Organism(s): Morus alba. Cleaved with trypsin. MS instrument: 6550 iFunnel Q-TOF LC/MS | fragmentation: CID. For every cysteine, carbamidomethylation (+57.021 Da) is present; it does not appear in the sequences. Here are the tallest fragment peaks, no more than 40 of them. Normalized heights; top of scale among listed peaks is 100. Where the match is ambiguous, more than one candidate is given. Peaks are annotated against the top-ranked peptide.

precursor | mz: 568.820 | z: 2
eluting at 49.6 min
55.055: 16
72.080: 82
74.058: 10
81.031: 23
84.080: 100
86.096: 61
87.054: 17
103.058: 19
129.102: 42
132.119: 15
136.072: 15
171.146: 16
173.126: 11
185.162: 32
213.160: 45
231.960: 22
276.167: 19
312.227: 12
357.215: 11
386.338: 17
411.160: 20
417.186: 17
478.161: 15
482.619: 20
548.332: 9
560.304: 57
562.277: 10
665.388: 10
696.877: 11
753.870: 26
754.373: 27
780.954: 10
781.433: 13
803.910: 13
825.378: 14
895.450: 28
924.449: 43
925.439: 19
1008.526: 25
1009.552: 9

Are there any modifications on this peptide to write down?
Nope.

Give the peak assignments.
276.167: y2 +TR | 665.388: y5 +YLL | 895.450: y7 +DD | 1008.526: y8 +L | 357.215: b3 +KLD | 560.304: parent-NH3^2 | 84.080: K-NH3 immonium | 86.096: L/I immonium

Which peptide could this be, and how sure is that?
KLDDYLLTR
Match probability: 0.99
Next best: none